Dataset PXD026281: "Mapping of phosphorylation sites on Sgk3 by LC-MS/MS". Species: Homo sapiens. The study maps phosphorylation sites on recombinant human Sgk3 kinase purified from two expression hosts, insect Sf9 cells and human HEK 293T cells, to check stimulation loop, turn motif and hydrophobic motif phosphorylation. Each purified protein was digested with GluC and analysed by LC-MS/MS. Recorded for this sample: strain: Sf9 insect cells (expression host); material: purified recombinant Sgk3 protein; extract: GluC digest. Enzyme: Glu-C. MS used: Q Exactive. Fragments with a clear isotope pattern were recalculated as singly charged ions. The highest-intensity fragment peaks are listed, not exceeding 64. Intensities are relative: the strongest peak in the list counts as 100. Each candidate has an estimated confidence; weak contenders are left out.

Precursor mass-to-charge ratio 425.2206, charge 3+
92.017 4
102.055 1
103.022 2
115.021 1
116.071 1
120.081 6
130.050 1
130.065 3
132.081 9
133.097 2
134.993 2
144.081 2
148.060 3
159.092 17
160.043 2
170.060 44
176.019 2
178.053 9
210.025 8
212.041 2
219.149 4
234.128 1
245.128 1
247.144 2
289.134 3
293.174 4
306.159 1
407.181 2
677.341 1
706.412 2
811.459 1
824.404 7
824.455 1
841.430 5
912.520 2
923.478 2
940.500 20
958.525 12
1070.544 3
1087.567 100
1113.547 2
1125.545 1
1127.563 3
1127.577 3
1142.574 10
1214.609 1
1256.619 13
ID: WFVFRRYAE, confident, 99%
Formula: C63H84N16O13 | Monoisotopic mass: 1272.6404 Da | Cleavages seen: 4 of 8 | Organism: Homo sapiens | Residues whose order the peaks leave open: F4-A8
Explained peaks: 102.055 imm(E), 120.081 imm(F), 130.050 y1-H2O, 148.060 y1, 159.092 imm(W), 219.149 internal FV-CO, 247.144 internal FV, 306.159 a2, 677.341 y5-NH3, 824.404 y6-NH3, 841.430 y6, 923.478 y7-NH3, 940.500 y7, 1070.544 y8-NH3, 1087.567 y8